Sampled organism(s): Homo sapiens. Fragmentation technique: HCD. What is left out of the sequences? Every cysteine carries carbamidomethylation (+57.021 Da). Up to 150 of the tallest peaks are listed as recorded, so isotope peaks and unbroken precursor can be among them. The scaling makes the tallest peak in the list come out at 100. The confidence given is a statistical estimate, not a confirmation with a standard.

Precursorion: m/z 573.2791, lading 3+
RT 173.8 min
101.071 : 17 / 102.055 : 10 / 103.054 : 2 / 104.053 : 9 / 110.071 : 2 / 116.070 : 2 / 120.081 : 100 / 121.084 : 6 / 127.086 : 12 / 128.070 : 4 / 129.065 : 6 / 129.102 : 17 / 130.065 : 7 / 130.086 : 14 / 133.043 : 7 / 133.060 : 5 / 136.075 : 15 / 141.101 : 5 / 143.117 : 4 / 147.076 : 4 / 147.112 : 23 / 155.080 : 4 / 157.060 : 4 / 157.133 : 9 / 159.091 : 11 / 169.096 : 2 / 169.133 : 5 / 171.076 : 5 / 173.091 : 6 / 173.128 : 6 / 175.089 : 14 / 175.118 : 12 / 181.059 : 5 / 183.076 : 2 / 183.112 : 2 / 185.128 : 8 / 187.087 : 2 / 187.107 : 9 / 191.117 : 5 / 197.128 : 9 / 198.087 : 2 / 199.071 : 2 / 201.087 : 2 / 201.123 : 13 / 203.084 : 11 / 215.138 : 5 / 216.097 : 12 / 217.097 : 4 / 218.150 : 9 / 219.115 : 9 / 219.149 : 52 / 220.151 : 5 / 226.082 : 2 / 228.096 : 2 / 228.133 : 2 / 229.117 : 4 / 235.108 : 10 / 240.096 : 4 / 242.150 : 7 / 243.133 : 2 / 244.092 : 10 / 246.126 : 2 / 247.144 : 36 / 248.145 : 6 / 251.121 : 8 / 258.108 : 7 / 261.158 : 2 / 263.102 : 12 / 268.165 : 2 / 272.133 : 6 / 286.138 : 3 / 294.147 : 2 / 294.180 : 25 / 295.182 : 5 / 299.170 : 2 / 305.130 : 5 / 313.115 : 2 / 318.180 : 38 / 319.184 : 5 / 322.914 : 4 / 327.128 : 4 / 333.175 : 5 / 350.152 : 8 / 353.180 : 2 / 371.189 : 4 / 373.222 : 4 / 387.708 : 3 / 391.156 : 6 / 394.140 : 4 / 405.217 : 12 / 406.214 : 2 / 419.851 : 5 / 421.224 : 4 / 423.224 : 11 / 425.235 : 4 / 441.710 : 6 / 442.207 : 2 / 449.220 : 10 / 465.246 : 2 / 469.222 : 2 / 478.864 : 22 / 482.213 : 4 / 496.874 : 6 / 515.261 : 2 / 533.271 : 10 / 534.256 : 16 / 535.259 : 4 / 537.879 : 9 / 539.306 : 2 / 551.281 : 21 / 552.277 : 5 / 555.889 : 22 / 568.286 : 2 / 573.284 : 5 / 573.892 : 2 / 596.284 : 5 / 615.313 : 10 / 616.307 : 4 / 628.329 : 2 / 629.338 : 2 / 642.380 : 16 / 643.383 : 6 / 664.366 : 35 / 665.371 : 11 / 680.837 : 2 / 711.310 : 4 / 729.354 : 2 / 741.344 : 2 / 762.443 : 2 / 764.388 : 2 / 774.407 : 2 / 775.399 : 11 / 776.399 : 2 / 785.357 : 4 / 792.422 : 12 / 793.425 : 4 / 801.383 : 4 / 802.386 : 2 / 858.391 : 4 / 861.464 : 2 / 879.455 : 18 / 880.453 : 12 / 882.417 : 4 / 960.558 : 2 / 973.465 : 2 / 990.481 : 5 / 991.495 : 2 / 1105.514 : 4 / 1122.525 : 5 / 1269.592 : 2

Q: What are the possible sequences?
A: VFAMFDQSQIQEFK (near certain)

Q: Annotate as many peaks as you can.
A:
F immonium: 120.081
a2: 219.149
b3: 318.180
b2: 247.144
y5: 664.366
y2: 294.180
y1: 147.112
y4: 551.281
y7: 879.455
Q immonium: 101.071
y1-H2O: 129.102
y4-NH3: 534.256
internal-AM-CO: 175.089
y1-NH3: 130.086
internal-FD: 263.102
y7 isotope: 880.453
y6: 792.422
internal-QS: 216.097
internal-AM: 203.084
y5 isotope: 665.371
y3: 423.224
y6-NH3: 775.399
internal-DQ: 244.092
b4: 449.220
E immonium: 102.055
internal-FD-CO: 235.108
y4-H2O: 533.271
M immonium: 104.053
internal-FAM: 350.152
internal-QI: 242.150
internal-QE: 258.108
b2 isotope: 248.145
F immonium isotope: 121.084
b5: 596.284
y8-NH3: 990.481
b3 isotope: 319.184
a2 isotope: 220.151
y2 isotope: 295.182
a4: 421.224
y6 isotope: 793.425
internal-QE-H2O: 240.096
internal-IQE: 371.189
b6: 711.310
y9-NH3: 1105.514
y4-NH3 isotope: 535.259
internal-MFD: 394.140
y6-H2O(2+): 387.708
internal-QS-H2O: 198.087
y6-H2O: 774.407
y6-NH3 isotope: 776.399
internal-IQE-H2O: 353.180

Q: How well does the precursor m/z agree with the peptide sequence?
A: A theoretical m/z of 573.2800 puts the error at -1.6 ppm.

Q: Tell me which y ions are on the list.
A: y1, y2, y3, y4, y5, y6 and y7.

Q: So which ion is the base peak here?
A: The ion at m/z 120.081 is F immonium, corresponding to the immonium ion of phenylalanine.